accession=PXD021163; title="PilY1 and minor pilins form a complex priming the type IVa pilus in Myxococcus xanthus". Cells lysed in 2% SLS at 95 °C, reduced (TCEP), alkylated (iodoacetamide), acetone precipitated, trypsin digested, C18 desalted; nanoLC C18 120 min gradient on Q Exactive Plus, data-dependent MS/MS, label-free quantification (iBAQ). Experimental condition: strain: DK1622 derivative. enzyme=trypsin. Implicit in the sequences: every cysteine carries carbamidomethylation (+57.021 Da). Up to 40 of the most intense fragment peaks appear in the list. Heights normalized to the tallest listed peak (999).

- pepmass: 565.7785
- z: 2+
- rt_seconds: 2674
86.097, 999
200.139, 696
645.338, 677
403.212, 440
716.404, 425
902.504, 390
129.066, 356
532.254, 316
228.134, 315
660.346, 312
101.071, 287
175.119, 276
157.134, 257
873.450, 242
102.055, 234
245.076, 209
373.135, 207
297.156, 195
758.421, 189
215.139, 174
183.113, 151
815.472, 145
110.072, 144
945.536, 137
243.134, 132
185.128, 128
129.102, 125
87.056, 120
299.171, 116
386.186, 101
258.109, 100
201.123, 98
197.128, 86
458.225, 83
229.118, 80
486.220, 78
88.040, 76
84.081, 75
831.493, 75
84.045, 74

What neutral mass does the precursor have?
1129.542 Da, calculated as (m/z − 1.00728) × 2.

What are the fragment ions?
  175.119 y1
  403.212 y3
  532.254 y4
  645.338 y5
  758.421 y6
  873.450 y7
  129.066 b2
  258.109 b3
  373.135 b4
  486.220 b5
  386.186 y3-NH3
  101.071 a2
  458.225 a5
  201.123 int(DI-CO)
  215.139 int(IE-CO)
  229.118 int(DI)
  243.134 int(IE)
  245.076 int(ED)
  84.045 imm(E-H2O)
  86.097 imm(L/I)
  88.040 imm(D)
  102.055 imm(E)

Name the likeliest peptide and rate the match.
GAEDIIEPMR (99%)

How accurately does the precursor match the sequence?
m/z (calc) = 565.7792; error = -1.2 ppm.

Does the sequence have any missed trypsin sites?
It has none.